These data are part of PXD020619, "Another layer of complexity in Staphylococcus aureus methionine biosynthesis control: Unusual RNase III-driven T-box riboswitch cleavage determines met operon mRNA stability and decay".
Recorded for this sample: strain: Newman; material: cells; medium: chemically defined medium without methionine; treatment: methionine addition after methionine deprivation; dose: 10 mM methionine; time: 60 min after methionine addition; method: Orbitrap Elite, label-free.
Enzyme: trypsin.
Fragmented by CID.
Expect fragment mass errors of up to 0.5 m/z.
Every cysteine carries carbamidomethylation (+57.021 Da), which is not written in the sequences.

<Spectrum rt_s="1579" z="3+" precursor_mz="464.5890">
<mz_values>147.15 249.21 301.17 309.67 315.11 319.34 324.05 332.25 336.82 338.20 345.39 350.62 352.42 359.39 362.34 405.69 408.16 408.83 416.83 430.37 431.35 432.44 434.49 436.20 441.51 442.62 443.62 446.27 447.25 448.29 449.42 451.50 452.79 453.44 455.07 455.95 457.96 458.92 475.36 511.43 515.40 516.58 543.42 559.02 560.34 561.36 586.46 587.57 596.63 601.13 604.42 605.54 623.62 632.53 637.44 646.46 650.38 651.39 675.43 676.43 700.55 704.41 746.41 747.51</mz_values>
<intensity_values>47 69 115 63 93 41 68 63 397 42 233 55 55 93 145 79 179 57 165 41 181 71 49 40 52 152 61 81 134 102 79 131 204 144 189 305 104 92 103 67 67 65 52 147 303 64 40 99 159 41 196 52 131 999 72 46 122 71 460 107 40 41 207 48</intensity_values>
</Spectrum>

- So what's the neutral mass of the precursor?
  Taking the proton mass 1.00728 off the m/z and then multiplying by 3 gives 1390.745 Da.

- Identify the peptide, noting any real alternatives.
  KFKEIADEVNAK (0.99)

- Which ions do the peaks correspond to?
  y11++ 632.53
y6 675.43
y5 560.34
y7 746.41
y4 431.35
b7++ 416.83
y10++ 559.02
b11++ or y11-H2O++ 623.62
y6 M+1 676.43
b6++ 359.39
y4 M+1 432.44
b4-H2O 515.40
y5 M+1 561.36
y3 332.25
y7 M+1 747.51
y1 147.15
b5 646.46
y6++ 338.20
y8++ 430.37